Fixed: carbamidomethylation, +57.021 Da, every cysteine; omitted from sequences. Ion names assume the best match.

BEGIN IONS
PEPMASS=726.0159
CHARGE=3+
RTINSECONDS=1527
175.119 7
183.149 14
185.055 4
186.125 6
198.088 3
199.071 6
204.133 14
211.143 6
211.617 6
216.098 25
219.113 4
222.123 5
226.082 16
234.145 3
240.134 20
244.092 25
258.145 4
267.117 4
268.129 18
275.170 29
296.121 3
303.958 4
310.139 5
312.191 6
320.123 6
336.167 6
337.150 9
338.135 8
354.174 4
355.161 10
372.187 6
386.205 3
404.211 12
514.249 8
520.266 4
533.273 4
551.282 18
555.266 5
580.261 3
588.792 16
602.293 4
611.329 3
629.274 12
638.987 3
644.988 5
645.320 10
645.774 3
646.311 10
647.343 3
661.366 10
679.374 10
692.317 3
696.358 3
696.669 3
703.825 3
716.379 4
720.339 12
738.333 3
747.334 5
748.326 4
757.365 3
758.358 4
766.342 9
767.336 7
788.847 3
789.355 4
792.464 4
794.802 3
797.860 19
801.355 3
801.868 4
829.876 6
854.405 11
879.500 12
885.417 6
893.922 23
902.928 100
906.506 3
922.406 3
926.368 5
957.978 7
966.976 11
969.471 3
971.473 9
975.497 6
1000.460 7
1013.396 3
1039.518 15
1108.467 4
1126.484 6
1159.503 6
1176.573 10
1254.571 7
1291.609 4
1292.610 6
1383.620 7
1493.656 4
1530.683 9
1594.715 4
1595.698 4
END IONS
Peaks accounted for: y2 = 204.133, y3 = 275.170, y4 = 404.211, y5 = 551.282, y6 = 679.374, y7 = 792.464, y8 = 879.500, y9 = 1039.518, y9^2 = 520.266, y10 = 1176.573, y10^2 = 588.792, y11 = 1291.609, y11^2 = 646.311, y12^2 = 703.825, y13 = 1493.656, y13^2 = 747.334, y14 = 1594.715, y14^2 = 797.860, y15^2 = 854.405, y16^2 = 902.928, y17^2 = 966.976, y17^3 = 644.988, b2 = 244.092, b3 = 372.187, b8 = 885.417, b9 = 1000.460, y2-H2O = 186.125, y3-NH3 = 258.145, y4-H2O = 386.205, y5-H2O = 533.273, y6-H2O = 661.366, y13-H2O^2 = 738.333, y14-H2O^2 = 788.847, y14-NH3^2 = 789.355, y16-H2O^2 = 893.922, y17-H2O^2 = 957.978, b2-H2O = 226.082, b3-H2O = 354.174, b3-NH3 = 355.161, a2 = 216.098, precursor-NH3^3 = 720.339, int PL-CO = 183.149, int PL = 211.143, int PLT = 312.191, int PLTSD = 514.249, int PLTSDD = 629.274, y17^3 iso1 = 645.320, y11 iso1 = 1292.610
Interpretation: NEKPLTSDDHCSLKFEAGK
Confidence: high
Lower-ranked matches: none
Formula: C92H146N26O33S | Theoretical neutral mass: 2175.0266 Da | Bonds covered: 16 of 18 | From protein: Myomesin-1 (Myom1, Q62234) | Protein's organism: Mus musculus | Measured neutral mass: 2175.026 Da | Residues the ladder does not order: N1-E2, G18-K19

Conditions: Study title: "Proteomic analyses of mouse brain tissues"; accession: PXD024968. Species of origin: Mus musculus. The study examines brain proteome changes in a creatine transporter (Slc6a8) knockout mouse model of creatine transporter deficiency and the effect of intranasal dodecyl creatine ester treatment. Label-free proteomics was done on cortex, hippocampus, cerebellum, brain stem and muscle from wild-type, vehicle-treated knockout and treated knockout mice (8 per group). This run set holds vehicle-treated knockout and wild-type mice. Proteins were proteolysed with trypsin. Acquisition: HCD on Q Exactive HF.